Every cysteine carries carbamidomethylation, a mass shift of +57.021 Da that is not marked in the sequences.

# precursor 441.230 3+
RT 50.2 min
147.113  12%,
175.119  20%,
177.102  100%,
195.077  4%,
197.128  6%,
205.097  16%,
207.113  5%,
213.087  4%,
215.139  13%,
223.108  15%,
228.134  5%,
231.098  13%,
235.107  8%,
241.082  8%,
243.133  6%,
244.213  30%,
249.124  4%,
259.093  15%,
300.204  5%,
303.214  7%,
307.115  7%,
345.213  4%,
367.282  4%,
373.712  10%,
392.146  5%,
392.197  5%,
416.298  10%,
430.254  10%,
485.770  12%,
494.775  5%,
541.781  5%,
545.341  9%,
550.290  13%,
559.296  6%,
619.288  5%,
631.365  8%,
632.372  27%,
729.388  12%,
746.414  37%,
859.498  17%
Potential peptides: {"GFEELNSELKR": "99%"}
PTMs: none; Molecular formula: C57H92N16O20; Calculated mass: 1320.6674 Da; Intensity explained: 73%; Bonds covered: 9 of 10; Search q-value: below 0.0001; Protein: proton-translocating NAD(P)(+) transhydrogenase (EHI_055400, B1N4I3); Location: 533-543; Organism: Entamoeba histolytica; Neutral mass: 1320.668 Da; Residues the ladder does not order: G1-F2
Fragment matches: 175.12: y1, 303.21: y2, 416.30: y3, 545.34: y4, 632.37: y5, 746.41: y6, 373.71: y6 2+, 859.50: y7, 430.25: y7 2+, 494.78: y8 2+, 559.30: y9 2+, 205.10: b2, 729.39: y6-NH3, 485.77: y8-H2O 2+, 550.29: y9-H2O 2+, 177.10: a2, 215.14: int. EL-CO, 228.13: int. LN, 231.10: int. EE-CO, 241.08: int. EE-H2O, 243.13: int. EL, 259.09: int. EE

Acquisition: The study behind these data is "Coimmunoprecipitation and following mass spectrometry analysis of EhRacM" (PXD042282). The biological source of the sample is Entamoeba histolytica HM-1:IMSS. DSP crosslinking, anti-HA agarose immunoprecipitation, HA-peptide elution; SP3 cleanup, reduction/alkylation, on-bead trypsin digestion; nanoLC C18 reverse-phase, Orbitrap Fusion Lumos DDA with HCD; Mascot/Scaffold search. Recorded for this sample: strain: HM-1:IMSS; material: trophozoites; genotype: HA-EhRacM overexpression; treatment: DSP crosslinking; medium: BIS medium; extract: anti-HA co-immunoprecipitation eluate. The peptides result from digestion with trypsin. Instrument for these spectra: Orbitrap Fusion Lumos.